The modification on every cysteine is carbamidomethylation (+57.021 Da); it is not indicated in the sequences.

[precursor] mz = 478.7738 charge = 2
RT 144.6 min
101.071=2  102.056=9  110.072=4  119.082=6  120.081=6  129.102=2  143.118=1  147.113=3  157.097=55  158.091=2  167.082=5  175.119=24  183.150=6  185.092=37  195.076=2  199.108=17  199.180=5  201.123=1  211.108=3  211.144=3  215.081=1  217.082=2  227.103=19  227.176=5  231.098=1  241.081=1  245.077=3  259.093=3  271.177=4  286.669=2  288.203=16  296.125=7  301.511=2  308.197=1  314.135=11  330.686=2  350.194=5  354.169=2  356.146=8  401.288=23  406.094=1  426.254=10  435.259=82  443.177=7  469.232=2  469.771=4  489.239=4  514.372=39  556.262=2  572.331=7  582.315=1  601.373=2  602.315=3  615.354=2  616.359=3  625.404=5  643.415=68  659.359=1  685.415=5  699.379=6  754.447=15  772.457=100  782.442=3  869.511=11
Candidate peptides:
#1 SEPLELIR: 0.60
#2 SEPELLIR: 0.30
Peak assignments under the best match:
175.119 y1+
288.203 y2+
401.288 y3+
643.415 y5+
869.511 y7+
435.259 y7++
217.082 b2+
314.135 b3+
556.262 b5+
158.091 y1-NH3+
271.177 y2-NH3+
625.404 y5-H2O+
426.254 y7-H2O++
296.125 b3-H2O+
469.771 parent-H2O++
469.232 EPLE internal
102.056 imm(E)

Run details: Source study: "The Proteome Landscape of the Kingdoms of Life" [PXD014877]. Automated in-StageTip (PreOmics iST) lysis, reduction and alkylation at 95 °C, trypsin/LysC digestion; eukaryotic peptides fractionated into 8 high-pH reversed-phase fractions; nanoLC on uPAC micropillar columns, label-free DDA on Q Exactive HF-X. Sample conditions: organism: Gallus gallus; fraction: high-pH fraction 7. The peptides result from digestion with trypsin. The fragmentation method was HCD.